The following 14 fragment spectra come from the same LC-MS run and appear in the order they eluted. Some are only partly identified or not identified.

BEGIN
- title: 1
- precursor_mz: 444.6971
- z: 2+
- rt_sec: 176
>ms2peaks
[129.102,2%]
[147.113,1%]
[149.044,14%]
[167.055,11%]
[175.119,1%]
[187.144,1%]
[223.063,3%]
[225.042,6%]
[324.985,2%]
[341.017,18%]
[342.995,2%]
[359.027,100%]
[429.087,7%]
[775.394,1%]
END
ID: NC[Carbamidomethyl]PDPSAK
Assignment confidence: uncertain, 40%
Identified fragments:
147.113 → y1
129.102 → y1-18

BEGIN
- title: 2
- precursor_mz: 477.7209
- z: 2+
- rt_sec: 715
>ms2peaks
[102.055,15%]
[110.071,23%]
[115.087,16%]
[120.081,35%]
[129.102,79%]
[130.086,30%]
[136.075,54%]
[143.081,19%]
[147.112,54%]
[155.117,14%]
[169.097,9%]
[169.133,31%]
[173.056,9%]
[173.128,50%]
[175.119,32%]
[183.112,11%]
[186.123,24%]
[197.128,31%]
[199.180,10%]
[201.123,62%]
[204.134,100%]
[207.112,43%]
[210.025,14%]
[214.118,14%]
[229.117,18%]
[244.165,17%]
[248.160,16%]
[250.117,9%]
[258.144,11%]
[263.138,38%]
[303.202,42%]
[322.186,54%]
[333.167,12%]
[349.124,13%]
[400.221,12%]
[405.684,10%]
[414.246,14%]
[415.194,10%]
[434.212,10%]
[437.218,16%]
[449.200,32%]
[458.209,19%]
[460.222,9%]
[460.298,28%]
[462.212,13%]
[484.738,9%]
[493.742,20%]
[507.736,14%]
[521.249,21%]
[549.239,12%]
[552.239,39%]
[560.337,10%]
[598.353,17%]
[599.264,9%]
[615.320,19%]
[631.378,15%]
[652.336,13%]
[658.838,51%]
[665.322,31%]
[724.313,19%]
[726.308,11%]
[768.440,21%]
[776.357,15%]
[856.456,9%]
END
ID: no peptide assigned

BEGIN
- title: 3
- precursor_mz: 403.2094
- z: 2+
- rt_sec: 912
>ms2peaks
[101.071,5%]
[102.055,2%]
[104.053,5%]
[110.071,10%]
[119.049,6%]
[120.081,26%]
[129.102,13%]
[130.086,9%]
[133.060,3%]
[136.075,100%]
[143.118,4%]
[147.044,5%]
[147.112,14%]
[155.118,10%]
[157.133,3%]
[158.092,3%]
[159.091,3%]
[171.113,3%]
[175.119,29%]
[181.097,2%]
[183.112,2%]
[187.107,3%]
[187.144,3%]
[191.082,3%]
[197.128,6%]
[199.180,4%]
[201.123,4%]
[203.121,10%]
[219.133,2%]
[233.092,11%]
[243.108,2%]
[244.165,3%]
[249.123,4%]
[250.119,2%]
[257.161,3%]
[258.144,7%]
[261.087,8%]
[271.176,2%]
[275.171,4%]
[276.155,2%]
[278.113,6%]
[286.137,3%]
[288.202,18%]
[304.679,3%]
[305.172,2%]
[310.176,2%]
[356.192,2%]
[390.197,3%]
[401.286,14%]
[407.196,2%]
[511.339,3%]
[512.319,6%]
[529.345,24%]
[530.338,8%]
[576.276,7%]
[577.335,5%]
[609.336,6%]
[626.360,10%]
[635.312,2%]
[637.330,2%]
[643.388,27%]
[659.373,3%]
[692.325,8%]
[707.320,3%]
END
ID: LGDIMEK
Assignment confidence: probable, 90%
Identified fragments:
147.112 → y1
276.155 → y2
407.196 → y3
635.312 → y5
692.325 → y6
171.113 → b2
286.137 → b3
129.102 → y1-18
130.086 → y1-17
143.118 → a2
258.144 → a3
102.055 → immonium E
104.053 → immonium M

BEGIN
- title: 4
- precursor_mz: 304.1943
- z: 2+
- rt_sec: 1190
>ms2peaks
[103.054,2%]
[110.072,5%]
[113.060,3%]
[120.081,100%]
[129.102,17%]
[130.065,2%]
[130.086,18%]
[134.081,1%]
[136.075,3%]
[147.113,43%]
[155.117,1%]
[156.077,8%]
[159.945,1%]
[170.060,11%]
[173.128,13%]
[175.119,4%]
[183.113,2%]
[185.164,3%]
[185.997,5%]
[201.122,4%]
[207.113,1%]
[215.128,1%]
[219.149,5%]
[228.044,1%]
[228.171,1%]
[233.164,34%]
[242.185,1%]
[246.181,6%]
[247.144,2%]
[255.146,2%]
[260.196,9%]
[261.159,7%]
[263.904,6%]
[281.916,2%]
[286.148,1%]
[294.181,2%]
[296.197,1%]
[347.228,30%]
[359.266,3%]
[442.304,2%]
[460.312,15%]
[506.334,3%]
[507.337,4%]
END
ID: no reliable match

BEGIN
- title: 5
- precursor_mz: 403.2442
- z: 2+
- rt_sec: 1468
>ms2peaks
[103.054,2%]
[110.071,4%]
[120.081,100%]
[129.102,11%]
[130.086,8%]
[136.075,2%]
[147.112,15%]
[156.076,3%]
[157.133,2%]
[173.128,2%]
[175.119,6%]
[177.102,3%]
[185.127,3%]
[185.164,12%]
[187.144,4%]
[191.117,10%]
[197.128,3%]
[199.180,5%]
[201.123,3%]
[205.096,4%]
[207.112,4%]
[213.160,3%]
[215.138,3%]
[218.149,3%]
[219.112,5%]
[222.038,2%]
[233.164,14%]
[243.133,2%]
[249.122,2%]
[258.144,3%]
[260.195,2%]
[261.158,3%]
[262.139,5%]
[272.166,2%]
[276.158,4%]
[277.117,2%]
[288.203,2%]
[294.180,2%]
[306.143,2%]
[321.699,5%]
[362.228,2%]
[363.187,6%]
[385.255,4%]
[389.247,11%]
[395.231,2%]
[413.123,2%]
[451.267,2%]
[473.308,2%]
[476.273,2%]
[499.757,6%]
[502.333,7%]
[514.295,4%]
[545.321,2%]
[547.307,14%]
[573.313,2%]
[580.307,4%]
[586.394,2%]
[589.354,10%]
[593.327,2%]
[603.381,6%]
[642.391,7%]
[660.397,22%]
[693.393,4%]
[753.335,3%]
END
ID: not identified

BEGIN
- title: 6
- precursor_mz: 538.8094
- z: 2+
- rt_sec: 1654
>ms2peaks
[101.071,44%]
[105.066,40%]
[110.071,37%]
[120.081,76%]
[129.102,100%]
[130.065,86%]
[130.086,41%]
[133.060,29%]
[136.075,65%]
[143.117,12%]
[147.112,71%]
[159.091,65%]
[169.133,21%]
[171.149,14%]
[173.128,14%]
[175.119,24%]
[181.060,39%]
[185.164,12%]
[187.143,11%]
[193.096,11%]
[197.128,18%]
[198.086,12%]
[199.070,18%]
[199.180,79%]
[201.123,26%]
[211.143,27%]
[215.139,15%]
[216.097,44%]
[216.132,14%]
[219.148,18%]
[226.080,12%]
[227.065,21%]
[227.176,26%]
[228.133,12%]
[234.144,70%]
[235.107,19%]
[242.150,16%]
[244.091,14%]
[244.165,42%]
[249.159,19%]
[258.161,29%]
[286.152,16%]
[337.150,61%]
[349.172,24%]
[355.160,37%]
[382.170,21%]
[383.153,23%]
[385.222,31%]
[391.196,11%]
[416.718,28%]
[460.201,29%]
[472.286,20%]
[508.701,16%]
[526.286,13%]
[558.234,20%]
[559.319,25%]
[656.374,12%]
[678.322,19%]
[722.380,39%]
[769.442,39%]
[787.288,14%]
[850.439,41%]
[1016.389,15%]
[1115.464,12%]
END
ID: LLQYSPSLR
Assignment confidence: probable, 90%
Identified fragments:
175.119 → y1
472.286 → y4
559.319 → y5
722.380 → y6
850.439 → y7
227.176 → b2
228.133 → y4-17^2+
416.718 → y7-18^2+
199.180 → a2
101.071 → immonium Q
136.075 → immonium Y

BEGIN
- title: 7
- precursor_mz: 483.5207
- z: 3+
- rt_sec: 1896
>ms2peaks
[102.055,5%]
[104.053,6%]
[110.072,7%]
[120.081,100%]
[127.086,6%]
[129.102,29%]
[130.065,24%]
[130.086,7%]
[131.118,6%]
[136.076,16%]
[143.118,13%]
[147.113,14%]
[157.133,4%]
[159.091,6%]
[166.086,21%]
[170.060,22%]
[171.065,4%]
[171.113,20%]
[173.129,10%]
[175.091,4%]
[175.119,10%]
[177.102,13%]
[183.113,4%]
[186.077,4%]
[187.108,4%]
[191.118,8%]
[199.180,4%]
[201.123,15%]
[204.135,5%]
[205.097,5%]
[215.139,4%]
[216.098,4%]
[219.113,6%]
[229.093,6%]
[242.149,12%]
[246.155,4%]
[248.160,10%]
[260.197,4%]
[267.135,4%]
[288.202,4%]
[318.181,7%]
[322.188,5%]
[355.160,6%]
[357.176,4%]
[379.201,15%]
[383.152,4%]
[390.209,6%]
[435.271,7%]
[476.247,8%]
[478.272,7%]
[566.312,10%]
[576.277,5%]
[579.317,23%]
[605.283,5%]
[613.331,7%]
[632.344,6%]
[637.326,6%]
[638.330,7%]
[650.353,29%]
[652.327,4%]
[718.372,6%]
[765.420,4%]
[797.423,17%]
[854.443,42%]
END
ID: no peptide assigned

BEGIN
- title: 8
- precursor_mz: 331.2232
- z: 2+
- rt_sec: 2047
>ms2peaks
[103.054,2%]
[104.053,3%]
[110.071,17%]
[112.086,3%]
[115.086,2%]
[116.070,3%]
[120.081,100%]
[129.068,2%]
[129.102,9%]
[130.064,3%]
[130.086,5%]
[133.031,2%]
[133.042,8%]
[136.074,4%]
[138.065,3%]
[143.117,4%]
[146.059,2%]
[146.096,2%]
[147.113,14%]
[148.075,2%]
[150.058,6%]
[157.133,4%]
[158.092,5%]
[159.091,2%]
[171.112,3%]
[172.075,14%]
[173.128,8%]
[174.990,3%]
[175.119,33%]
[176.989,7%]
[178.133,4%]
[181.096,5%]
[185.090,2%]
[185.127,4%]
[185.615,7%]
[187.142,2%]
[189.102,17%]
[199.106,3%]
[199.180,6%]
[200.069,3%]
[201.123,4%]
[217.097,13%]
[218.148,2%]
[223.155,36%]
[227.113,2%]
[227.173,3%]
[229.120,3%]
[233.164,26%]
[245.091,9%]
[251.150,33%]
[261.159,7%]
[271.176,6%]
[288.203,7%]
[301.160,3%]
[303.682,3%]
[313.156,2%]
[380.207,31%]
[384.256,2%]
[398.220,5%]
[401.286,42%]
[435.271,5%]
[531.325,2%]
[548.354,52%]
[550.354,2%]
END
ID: not identified

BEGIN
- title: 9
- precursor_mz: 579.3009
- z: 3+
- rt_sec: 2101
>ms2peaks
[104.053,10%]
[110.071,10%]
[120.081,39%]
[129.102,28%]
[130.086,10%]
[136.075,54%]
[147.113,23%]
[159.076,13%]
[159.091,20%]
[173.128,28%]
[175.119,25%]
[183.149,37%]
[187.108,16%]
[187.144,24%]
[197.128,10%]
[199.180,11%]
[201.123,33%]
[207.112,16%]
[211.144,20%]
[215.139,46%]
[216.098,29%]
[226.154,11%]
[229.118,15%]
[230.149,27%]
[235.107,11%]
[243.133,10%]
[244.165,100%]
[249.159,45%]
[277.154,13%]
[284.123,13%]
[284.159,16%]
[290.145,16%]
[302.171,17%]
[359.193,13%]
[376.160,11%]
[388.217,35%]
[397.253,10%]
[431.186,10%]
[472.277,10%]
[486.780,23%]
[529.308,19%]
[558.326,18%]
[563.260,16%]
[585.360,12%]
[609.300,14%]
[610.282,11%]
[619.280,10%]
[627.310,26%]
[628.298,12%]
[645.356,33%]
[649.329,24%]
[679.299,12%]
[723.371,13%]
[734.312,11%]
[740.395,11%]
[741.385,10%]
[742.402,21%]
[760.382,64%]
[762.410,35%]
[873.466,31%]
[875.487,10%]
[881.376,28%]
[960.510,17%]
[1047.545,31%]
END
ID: no confident match

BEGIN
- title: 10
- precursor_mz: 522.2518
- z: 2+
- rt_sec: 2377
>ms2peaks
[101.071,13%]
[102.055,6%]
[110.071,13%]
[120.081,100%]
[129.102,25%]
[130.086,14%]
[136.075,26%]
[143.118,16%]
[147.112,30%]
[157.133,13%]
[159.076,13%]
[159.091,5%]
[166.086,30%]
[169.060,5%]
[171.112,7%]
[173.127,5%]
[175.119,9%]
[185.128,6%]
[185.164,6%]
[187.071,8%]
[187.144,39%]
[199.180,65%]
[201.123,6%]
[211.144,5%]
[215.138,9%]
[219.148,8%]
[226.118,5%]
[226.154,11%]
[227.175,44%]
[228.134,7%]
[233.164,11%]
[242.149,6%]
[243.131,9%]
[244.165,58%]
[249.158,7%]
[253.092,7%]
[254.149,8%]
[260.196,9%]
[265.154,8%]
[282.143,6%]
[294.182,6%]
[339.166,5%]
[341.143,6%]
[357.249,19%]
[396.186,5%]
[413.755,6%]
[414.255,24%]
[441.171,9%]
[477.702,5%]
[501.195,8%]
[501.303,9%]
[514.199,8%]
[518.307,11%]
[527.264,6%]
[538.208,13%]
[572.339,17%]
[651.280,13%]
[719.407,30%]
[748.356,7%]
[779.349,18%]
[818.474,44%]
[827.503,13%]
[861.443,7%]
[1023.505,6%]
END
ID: unidentified

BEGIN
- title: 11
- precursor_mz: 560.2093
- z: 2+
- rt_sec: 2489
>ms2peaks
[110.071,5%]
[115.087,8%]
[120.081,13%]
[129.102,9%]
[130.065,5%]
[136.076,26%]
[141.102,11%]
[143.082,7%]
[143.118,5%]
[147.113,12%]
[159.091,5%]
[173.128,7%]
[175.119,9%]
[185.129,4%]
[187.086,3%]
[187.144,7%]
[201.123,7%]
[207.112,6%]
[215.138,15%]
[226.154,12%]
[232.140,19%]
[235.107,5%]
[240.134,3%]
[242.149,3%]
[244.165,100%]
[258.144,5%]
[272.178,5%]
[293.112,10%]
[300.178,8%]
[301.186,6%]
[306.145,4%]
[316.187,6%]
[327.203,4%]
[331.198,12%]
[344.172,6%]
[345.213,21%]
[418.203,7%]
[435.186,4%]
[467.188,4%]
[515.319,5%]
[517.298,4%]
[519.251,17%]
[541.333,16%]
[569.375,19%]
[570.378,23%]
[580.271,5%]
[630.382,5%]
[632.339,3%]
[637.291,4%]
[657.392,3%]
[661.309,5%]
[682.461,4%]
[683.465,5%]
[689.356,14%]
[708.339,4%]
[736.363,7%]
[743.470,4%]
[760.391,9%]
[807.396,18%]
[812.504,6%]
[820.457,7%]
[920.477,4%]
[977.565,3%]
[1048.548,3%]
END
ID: unknown
Part of the spectrum fits: VDDHIGVAIAGLTADGR, 3+, precursor 560.63. Ions: y1 175.119, y2 232.140, y4 418.203, b4 467.188, y5 519.251, b5 580.271, y6 632.339, b6 637.291, y7 689.356, b7 736.363, y8 760.391, b8 807.396, b9 920.477, b11 1048.548

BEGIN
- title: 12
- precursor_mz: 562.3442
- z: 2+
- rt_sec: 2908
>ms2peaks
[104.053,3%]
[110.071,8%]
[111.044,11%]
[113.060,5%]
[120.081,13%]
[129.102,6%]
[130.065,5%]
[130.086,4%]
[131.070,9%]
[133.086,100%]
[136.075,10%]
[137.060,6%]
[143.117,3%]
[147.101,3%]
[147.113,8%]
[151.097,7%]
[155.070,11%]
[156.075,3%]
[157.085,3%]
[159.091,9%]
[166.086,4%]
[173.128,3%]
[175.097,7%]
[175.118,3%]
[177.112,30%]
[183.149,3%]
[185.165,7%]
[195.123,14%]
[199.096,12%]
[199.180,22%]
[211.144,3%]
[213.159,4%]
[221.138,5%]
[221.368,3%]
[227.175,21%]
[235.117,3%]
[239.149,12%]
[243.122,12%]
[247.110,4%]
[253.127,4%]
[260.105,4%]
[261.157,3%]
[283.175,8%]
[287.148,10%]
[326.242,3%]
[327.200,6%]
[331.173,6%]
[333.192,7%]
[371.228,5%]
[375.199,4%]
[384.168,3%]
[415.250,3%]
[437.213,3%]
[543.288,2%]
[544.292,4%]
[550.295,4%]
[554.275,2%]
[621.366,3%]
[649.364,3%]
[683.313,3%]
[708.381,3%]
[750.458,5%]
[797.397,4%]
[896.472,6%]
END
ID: no confident match

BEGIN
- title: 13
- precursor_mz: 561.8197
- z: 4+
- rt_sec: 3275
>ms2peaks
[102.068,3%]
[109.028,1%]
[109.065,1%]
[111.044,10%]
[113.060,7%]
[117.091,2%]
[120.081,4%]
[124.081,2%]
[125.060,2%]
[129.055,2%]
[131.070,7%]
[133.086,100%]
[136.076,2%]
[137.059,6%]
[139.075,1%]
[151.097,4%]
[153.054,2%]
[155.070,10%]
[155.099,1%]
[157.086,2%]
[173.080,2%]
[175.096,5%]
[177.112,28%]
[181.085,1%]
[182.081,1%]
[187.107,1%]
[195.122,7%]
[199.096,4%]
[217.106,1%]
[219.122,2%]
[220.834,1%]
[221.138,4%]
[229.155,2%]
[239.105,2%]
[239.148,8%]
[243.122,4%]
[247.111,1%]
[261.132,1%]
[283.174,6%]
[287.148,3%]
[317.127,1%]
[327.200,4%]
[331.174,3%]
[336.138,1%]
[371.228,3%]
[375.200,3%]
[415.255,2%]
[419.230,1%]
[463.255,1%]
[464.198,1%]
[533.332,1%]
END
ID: no reliable match

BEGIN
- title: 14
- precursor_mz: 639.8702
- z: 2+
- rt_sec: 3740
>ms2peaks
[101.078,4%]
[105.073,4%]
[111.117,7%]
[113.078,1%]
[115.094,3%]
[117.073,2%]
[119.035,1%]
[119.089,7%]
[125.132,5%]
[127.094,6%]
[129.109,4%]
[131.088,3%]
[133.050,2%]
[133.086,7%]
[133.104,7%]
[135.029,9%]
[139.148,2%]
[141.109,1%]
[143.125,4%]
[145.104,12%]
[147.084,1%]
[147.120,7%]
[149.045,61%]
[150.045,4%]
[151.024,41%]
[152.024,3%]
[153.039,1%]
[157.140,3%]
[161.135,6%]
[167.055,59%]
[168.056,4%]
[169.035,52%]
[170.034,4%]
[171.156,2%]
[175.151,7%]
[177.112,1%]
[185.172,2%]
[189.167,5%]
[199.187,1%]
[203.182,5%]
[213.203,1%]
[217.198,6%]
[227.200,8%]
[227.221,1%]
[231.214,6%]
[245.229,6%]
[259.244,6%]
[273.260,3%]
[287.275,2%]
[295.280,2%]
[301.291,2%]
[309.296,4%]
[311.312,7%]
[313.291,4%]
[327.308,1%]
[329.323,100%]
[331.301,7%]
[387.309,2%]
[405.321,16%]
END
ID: unidentified

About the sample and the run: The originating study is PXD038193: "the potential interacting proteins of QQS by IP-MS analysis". The biological source of the sample is Arabidopsis thaliana. Sample details: material: anthers; time: flower stage 12-15; genotype: QQS overexpression (35S:QQS-Flag); extract: anti-FLAG immunoprecipitation. Cleavage enzyme: trypsin. Spectra were recorded on LTQ using HCD fragmentation.